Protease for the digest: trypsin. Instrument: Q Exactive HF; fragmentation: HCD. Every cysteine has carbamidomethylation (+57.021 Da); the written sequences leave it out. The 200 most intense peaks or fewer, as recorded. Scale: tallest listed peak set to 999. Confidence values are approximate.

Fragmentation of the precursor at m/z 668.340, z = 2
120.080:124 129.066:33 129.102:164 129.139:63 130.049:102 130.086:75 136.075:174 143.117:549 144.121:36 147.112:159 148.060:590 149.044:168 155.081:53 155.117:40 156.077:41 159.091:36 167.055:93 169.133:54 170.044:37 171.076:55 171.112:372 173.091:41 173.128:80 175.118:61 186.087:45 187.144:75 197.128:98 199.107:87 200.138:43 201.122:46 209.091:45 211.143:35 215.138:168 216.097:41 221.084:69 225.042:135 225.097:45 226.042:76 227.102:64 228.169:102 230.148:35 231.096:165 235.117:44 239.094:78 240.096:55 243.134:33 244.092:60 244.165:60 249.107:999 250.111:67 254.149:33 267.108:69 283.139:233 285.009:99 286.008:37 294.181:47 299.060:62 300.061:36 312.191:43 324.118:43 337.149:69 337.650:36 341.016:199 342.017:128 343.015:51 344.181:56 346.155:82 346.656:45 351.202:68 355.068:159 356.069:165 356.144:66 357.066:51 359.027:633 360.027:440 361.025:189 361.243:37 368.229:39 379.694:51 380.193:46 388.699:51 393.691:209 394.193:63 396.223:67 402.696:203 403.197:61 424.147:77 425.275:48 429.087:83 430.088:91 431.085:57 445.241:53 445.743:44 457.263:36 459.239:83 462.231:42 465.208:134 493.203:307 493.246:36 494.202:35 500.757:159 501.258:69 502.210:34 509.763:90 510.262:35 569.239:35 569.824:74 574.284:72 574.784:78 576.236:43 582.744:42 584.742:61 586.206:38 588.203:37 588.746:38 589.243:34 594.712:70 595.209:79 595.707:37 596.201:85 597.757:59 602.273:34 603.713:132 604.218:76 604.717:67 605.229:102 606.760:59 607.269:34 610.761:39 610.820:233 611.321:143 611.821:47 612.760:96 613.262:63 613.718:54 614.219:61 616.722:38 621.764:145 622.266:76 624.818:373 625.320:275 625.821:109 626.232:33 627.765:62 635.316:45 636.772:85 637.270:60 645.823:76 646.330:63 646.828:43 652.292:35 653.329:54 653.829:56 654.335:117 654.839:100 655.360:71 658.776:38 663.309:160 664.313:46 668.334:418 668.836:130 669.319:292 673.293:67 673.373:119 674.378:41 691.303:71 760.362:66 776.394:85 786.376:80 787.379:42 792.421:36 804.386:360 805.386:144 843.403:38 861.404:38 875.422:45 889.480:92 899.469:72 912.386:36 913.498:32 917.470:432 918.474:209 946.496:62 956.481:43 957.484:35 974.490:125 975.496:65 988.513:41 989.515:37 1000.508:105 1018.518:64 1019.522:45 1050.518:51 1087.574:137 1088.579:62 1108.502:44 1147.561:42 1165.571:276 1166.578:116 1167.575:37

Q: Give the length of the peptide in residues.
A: Residue count: 12.

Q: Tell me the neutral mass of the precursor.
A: 1334.665 Da; that is (m/z − 1.00728) times 2.

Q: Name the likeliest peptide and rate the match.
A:
- VAPEEHPTLLTE, probability 99%

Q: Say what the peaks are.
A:
* 130.049 = y_1-H2O
* 143.117 = a_2
* 144.121 = a_2 M+1
* 148.060 = y_1
* 171.112 = b_2
* 231.096 = y_2-H2O
* 249.107 = y_2
* 250.111 = y_2 M+1
* 294.181 = PTL-H2O internal
* 312.191 = PTL internal
* 344.181 = y_3-H2O
* 356.144 = PEE internal
* 425.275 = PTLL internal
* 457.263 = y_4-H2O
* 465.208 = EHPT internal
* 493.203 = PEEH internal
* 494.202 = PEEH internal M+1
* 574.284 = y_10-H2O²⁺
* 574.784 = y_10-H2O²⁺ M+1
* 635.316 = a_6
* 655.360 = y_6-H2O
* 663.309 = b_6
* 664.313 = b_6 M+1
* 673.373 = y_6
* 674.378 = y_6 M+1
* 691.303 = PEEHPT internal
* 760.362 = b_7
* 792.421 = y_7-H2O
* 843.403 = b_8-H2O
* 861.404 = b_8
* 946.496 = a_9
* 956.481 = b_9-H2O
* 957.484 = b_9-H2O M+1
* 974.490 = b_9
* 975.496 = b_9 M+1
* 1050.518 = y_9-H2O
* 1087.574 = b_10
* 1088.579 = b_10 M+1
* 1147.561 = y_10-H2O
* 1165.571 = y_10
* 1166.578 = y_10 M+1
* 1167.575 = y_10 M+2